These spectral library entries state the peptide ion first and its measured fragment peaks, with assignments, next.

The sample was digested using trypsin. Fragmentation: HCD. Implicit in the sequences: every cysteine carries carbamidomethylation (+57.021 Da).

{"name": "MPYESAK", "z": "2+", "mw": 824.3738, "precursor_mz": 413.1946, "mass": [101.0708, 104.0527, 110.0711, 111.0440, 112.0868, 115.0863, 129.0543, 129.1020, 130.0860, 136.0755, 138.0660, 145.0968, 147.1125, 148.5081, 156.0764, 157.1333, 158.0921, 159.0762, 159.0915, 164.0819, 173.1281, 175.1186, 178.3194, 181.0967, 181.1080, 183.1125, 195.0872, 197.1280, 201.1052, 201.1230, 205.1000, 209.1029, 214.1545, 218.1494, 225.0979, 229.1179, 233.1280, 234.1448, 237.1229, 238.1183, 239.1131, 254.6528, 260.1964, 261.1230, 263.6580, 265.1176, 267.1081, 288.2026, 290.1711, 293.1126, 296.1504, 299.1765, 305.1814, 306.1189, 324.1302, 324.1451, 327.6819, 336.1305, 347.6734, 354.2129, 356.6898, 371.2395, 380.1442, 389.2500, 390.1653, 391.2191, 400.2298, 409.2178, 416.1813, 416.2137, 434.2241, 459.1859, 464.2274, 467.1700, 477.1978, 478.2239, 482.2711, 499.2963, 500.2821, 501.2848, 517.2975, 520.2410, 526.3088, 530.2237, 548.2335, 563.2950, 566.2377, 597.2870, 597.3456, 641.2878, 644.3710, 654.3553, 664.3427, 676.3309, 686.3610, 687.3636, 694.3392, 712.3243, 712.3725, 753.4243], "I": [78, 659, 999, 36, 32, 43, 50, 326, 144, 234, 33, 30, 209, 54, 99, 38, 50, 30, 34, 34, 49, 347, 654, 40, 57, 84, 46, 33, 64, 132, 37, 91, 30, 59, 59, 142, 192, 33, 59, 30, 31, 84, 32, 137, 219, 51, 44, 96, 106, 35, 107, 213, 212, 38, 33, 67, 37, 34, 472, 58, 233, 155, 34, 331, 164, 31, 32, 29, 36, 113, 180, 47, 48, 33, 82, 36, 74, 65, 114, 132, 32, 47, 191, 45, 59, 34, 32, 467, 346, 74, 36, 51, 37, 29, 105, 493, 730, 45, 567, 51], "label": ["", "imm(M)", "", "", "", "", "", "y1-H2O", "y1-NH3", "imm(Y)", "", "", "y1", "", "", "", "", "", "", "", "", "", "", "", "", "", "", "", "a2", "y2-NH3", "", "y4-NH3^2+", "", "y2", "", "", "", "", "", "", "", "", "", "", "", "", "", "", "", "", "", "", "y3", "", "", "", "", "", "y6^2+", "", "", "", "int(YES)", "", "int(PYE)", "", "", "", "", "y4-H2O", "y4", "", "", "", "int(PYES)", "", "", "", "", "", "", "", "", "", "int(PYESA)", "", "", "y5", "", "", "", "", "", "y6-H2O", "", "", "y6", "", "", ""]}
Estimated confidence: high, 99%